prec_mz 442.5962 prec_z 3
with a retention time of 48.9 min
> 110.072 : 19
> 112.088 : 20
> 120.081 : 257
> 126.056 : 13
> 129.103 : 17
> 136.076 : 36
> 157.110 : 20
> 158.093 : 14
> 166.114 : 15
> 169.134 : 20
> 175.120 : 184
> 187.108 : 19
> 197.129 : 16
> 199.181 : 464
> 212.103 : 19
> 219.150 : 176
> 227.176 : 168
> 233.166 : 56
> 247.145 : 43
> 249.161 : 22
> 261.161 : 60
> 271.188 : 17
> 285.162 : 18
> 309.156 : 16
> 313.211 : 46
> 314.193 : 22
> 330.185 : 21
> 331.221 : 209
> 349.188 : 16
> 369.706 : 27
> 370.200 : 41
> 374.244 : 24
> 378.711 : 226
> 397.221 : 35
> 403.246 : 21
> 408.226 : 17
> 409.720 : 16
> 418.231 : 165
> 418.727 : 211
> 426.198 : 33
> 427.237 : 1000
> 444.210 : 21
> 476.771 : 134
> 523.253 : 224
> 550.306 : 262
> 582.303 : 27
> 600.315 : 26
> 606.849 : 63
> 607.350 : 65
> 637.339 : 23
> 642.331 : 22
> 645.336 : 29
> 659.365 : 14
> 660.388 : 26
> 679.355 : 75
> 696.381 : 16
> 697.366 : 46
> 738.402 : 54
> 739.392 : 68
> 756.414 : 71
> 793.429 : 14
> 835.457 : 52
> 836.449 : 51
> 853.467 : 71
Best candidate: LLFVPPNVDRR, probability 0.99
Elemental formula: C61H100N18O15
Calculated monoisotopic mass: 1324.7616 Da
Precursor error: +3.9 ppm
Explained intensity: 91%
Cleavages seen: 8 of 10
Protein match: Leucine-rich repeat and fibronectin type-III domain-containing protein 4 (LRFN4, Q6PJG9)
Protein positions: 39-49
Organism: Homo sapiens
Stretches of unproven order: N7-D9
Fragment assignments: 112.088 immonium R-17; 120.081 immonium F; 157.110 y1-18; 158.093 y1-17; 166.114 y2^2; 169.134 internal VP-28; 175.120 y1; 197.129 internal VP; 199.181 a2; 212.103 internal PN; 219.150 internal FV-28; 227.176 b2; 233.166 internal LF-28; 247.145 internal FV; 261.161 internal LF; 309.156 internal PPN; 313.211 y2-18; 314.193 y2-17; 330.185 y5^2; 331.221 y2; 369.706 y6-18^2; 370.200 y6-17^2; 374.244 b3; 378.711 y6^2; 408.226 internal VPPN; 418.231 y7-18^2; 418.727 y7-17^2; 426.198 internal PNVD; 427.237 y7^2; 476.771 y8^2; 523.253 internal PPNVD; 550.306 y9^2; 582.303 internal PNVDR; 606.849 y10^2; 607.350 y10^2 iso1; 642.331 y5-17; 659.365 y5; 679.355 internal PPNVDR; 738.402 y6-18; 739.392 y6-17; 756.414 y6; 835.457 y7-18; 836.449 y7-17; 853.467 y7

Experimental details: Biological source: Homo sapiens. The experiment used HCD for fragmentation.